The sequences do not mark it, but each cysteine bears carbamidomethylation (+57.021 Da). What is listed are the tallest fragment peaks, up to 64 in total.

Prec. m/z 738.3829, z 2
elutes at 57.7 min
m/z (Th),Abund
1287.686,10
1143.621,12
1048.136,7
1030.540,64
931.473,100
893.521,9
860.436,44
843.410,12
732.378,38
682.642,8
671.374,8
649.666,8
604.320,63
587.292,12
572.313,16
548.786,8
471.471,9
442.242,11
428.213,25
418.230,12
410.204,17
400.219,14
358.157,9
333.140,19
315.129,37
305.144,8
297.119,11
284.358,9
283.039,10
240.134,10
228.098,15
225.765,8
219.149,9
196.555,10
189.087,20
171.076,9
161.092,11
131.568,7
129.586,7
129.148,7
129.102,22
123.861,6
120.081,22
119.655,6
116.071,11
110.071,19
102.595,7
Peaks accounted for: y6 = 604.320, y7 +Q = 732.378, y8 +Q = 860.436, y9 +A = 931.473, y10 +V = 1030.540, y11 +I = 1143.621, y11++ = 572.313, y13 +GS = 1287.686, b2 +ST = 189.087, b4 +GS = 333.140, y6-NH3 = 587.292, y8-NH3 = 843.410, b2-H2O = 171.076, b3-H2O = 228.098, b4-H2O = 315.129, b5-H2O = 428.213, a2 = 161.092, a4 = 305.144, immonium F = 120.081
Ranked matches:
- STGSIVAQQPFGGAR	high, 99%
Precursor mass error: -1.1 ppm
Backbone bonds with an ion: 7 of 14
Protein: L-glutamate gamma-semialdehyde dehydrogenase (ALDH4A1, A0A671VPN3)
Residues: 291-305
Neutral mass: 1474.751 Da

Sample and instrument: Sample species: Sparus aurata. Sample details: material: liver; trial: hypoxia; time: 48 h. For digestion, trypsin was used. Instrument for these spectra: Q Exactive.